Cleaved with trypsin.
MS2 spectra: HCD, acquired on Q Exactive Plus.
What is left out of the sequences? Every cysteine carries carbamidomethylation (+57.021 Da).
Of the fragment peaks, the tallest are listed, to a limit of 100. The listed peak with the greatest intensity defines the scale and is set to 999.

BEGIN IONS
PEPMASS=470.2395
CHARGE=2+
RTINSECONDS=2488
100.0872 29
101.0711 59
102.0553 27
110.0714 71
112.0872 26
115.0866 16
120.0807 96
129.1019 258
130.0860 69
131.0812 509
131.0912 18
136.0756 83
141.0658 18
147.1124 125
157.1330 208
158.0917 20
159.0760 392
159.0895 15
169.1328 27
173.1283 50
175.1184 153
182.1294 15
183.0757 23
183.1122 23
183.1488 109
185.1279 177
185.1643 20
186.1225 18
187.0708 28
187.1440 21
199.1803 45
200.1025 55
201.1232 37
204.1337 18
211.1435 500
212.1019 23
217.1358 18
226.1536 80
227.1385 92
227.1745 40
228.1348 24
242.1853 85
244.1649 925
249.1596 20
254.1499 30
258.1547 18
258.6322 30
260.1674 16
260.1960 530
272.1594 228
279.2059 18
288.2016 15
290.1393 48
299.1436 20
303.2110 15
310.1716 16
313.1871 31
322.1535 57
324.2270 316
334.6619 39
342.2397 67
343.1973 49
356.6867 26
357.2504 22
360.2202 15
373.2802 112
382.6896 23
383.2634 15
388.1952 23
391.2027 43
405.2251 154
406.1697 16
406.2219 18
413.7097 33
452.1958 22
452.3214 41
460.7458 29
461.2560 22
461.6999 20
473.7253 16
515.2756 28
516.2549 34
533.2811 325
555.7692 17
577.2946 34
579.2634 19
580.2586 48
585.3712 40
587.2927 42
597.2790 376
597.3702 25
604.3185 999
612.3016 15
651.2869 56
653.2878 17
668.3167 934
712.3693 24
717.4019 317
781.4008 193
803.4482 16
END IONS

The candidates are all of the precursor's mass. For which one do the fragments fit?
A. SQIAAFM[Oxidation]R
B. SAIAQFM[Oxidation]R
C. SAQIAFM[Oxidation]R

B, sequence SAIAQFM[Oxidation]R.

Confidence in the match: 95%
Ions assigned:
| m/z | ion |
|---|---|
| 101.07 | Imm-Q |
| 112.09 | Imm-R-NH3 |
| 120.08 | Imm-F |
| 131.08 | a2 |
| 141.07 | b2-H2O |
| 157.13 | int AI-CO |
| 158.09 | y1-NH3 |
| 159.08 | b2 |
| 175.12 | y1 |
| 185.13 | int AI |
| 200.10 | int AQ |
| 244.16 | a3 |
| 254.15 | b3-H2O |
| 258.15 | y2-CH4SO |
| 272.16 | b3 |
| 299.14 | y4^2 |
| 313.19 | int IAQ |
| 322.15 | y2 |
| 334.66 | y5^2 |
| 343.20 | b4 |
| 382.69 | y6-NH3^2 |
| 391.20 | y6^2 |
| 405.23 | y3-CH4SO |
| 452.20 | y3-NH3 |
| 533.28 | y4-CH4SO |
| 580.26 | y4-NH3 |
| 597.28 | y4 |
| 604.32 | y5-CH4SO |
| 651.29 | y5-NH3 |
| 668.32 | y5 |
| 717.40 | y6-CH4SO |
| 781.40 | y6 |